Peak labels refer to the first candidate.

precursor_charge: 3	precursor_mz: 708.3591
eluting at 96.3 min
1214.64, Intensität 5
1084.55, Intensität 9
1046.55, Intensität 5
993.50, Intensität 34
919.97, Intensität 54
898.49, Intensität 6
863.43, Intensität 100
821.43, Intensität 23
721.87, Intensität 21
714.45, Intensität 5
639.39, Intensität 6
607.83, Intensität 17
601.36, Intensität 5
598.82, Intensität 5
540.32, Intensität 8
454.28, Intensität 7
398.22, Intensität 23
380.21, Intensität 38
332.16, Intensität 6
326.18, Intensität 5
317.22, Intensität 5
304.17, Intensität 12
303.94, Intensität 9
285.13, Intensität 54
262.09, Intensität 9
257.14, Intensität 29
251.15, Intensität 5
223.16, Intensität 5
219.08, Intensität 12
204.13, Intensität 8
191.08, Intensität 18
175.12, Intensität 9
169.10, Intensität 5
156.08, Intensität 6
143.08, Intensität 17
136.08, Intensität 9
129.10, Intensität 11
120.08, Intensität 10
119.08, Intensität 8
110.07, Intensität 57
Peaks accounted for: 175.12: y1 | 721.87: y11++ | 863.43: y14++ | 919.97: y15++ | 993.50: y16++ | 285.13: b2 | 398.22: b3 | 380.21: b3-H2O | 257.14: a2 | 169.10: internal PA | 110.07: immonium H | 120.08: immonium F | 136.08: immonium Y
Leading candidate: HFIPADYLESTEEFIRR
Estimated confidence: fairly high
Error: +3.3 ppm
Bond coverage: 5 of 16
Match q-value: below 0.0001
Protein: Sorbin and SH3 domain-containing protein 1 (Sorbs1, Q62417)
Residues: 972-988
Order taken from the database: P4-D6, Y7-R16

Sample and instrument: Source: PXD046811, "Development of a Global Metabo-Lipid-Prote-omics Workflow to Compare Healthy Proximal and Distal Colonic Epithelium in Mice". Sampled organism(s): Mus musculus. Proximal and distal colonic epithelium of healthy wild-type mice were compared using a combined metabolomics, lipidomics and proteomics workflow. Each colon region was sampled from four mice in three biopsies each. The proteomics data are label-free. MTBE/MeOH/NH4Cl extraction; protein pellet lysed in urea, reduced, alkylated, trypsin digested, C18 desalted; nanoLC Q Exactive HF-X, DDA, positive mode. Conditions of this sample: genotype: wild type; health: healthy. The protease used was trypsin. The fragmentation method was HCD, and the measurements were made on Q Exactive HF-X.